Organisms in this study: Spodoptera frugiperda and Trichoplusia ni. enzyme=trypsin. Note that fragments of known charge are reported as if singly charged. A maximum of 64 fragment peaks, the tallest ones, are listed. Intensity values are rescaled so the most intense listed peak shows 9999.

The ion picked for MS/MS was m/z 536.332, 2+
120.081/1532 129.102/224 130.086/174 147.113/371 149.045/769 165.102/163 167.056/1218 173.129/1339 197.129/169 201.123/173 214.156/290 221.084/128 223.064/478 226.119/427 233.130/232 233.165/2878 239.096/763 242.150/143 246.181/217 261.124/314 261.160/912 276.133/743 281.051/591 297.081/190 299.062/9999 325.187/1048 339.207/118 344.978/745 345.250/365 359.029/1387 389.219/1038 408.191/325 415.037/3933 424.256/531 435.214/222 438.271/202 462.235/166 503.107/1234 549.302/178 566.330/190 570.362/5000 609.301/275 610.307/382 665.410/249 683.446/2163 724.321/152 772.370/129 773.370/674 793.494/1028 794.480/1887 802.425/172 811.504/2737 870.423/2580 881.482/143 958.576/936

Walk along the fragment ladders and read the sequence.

Precursor m/z 536.332, charge 2+, neutral mass 1070.649 Da.

y series, reading in from the C-terminus, initial value water plus a proton (19.018):
y1 147.113: +128.095 = K
y2 246.181: +99.068 = V
y3 345.250: +99.069 = V
y5 570.362: +225.112 = a gap that may be P + Q (this step gives no order)
y6 683.446: +113.084 = L/I
y7 811.504: +128.058 = Q
y8 958.576: +147.072 = F
Between the last y ion and the whole peptide (MH+): 113.08 = L/I

The b ladder begins at 1.007 (a proton) and is read from the N-terminus:
b2 261.160: +260.153 = a gap that may be F + L/I (this step gives no order)
b3 389.219: +128.059 = Q

Together the steps give LFQL<225.112>VVK, with each open stretch written as its mass. I and L are not distinguished.

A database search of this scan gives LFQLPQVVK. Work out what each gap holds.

225.112: PQ, 225.111 by calculation
The peptide's calculated mass is 1070.649 Da.

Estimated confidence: high
Fragment ions:
  120.081 F immonium
  129.102 y1-H2O
  130.086 y1-NH3
  147.113 y1
  233.165 a2
  246.181 y2
  261.160 b2
  325.187 int(PQV)
  345.250 y3
  389.219 b3
  424.256 int(PQVV)
  438.271 int(LPQV)
  570.362 y5
  683.446 y6
  794.480 y7-NH3
  811.504 y7
  958.576 y8